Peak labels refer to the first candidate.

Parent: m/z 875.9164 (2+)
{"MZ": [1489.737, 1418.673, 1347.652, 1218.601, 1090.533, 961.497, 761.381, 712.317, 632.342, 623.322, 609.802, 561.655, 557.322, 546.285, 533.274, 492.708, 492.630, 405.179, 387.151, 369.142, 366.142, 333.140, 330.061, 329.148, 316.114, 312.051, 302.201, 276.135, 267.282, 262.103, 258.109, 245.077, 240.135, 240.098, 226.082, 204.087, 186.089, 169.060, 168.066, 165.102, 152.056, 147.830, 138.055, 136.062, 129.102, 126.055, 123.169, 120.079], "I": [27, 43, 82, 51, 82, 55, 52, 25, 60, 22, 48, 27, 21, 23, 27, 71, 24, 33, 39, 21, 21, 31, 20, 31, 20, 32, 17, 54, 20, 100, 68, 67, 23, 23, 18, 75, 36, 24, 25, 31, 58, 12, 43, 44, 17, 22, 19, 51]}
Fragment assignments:
120.079,imm. F
186.089,internal-AN
240.098,internal-QE-H2O
245.077,y2-NH3
258.109,internal-QE
262.103,y2
276.135,b2
316.114,y3-NH3
329.148,internal-QEA
333.140,y3
387.151,y4-NH3
405.179,b3
533.274,b4
609.802,b10++
632.342,b5
761.381,b6
961.497,b8
1090.533,b9
1218.601,b10
1347.652,b11
1418.673,b12
1489.737,b13
Candidate sequences:
1. FQEKVESLEQEAANE - confident, 99%
Chemical formula: C74H115N19O30; Calculated monoisotopic mass: 1749.8057 Da; Error: +7.1 ppm; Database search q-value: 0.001; From protein: Amyloid-beta precursor protein (APP, P05067); Residues: 435-449; Species: Homo sapiens; Measured neutral mass: 1749.818 Da; Order taken from the database: F1-Q2, S7-L8, N14-E15

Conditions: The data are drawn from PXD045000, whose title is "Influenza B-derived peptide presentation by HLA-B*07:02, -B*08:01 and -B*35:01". The analysed material came from Homo sapiens. Experimental condition: strain: C1R.B*35:01; material: B-lymphoblastoid cells; genotype: transfected with HLA-B*35:01; treatment: uninfected; extract: HLA class I peptides immunopurified with W6/32 antibody; fraction: pool 5. The peptides were not produced by a protease digestion step. Measurements were performed with Q Exactive as the instrument.